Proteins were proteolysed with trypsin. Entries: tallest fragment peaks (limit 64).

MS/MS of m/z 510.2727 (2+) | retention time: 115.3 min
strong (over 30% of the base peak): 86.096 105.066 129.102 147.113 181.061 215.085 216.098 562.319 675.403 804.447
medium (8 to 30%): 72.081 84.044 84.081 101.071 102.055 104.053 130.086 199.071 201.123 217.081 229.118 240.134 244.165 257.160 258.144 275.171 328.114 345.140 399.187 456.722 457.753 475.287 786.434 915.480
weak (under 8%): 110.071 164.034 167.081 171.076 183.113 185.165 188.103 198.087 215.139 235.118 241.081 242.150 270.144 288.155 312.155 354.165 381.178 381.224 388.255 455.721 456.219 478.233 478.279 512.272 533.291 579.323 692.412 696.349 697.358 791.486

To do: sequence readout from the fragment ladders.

The uncharged mass of the precursor at m/z 510.2727 (2+) is 1018.531 Da.

In the y series, reading runs from the C-terminus and begins at water plus a proton (19.018):
y1 147.113: +128.095 = K
y2 275.171: +128.058 = Q
y3 388.255: +113.084 = L/I
y4 475.287: +87.032 = S
y5 562.319: +87.032 = S
y6 675.403: +113.084 = L/I
y7 804.447: +129.044 = E
The last y ion falls 215.09 short of MH+, which corresponds to a gap, perhaps N + T, or Q + S

The b-ion series, read from the N-terminus, with a start of 1.007 (one proton):
b2 216.098: +215.091 = a gap, perhaps N + T, or Q + S
b3 345.140: +129.042 = E

Partial sequence: [215.091]ELSSLQK. L stands for leucine or isoleucine, which have the same mass.

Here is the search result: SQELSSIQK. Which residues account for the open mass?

215.091: SQ, 215.091 by calculation
Calculated mass 1018.529 Da; observed 1018.531 Da.

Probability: 99%
Peak assignments: 147.113: y1; 275.171: y2; 388.255: y3; 475.287: y4; 562.319: y5; 675.403: y6; 804.447: y7; 216.098: b2; 345.140: b3; 129.102: y1-H2O; 130.086: y1-NH3; 257.160: y2-H2O; 258.144: y2-NH3; 786.434: y7-H2O; 915.480: y8-NH3; 457.753: y8-H2O(2+); 198.087: b2-H2O; 199.071: b2-NH3; 328.114: b3-NH3; 188.103: a2; 183.113: int LS-H2O; 201.123: int LS; 242.150: int IQ; 270.144: int LSS-H2O; 288.155: int LSS; 84.044: imm(E-H2O); 84.081: imm(K-NH3); 86.096: imm(L/I); 101.071: imm(Q); 102.055: imm(E)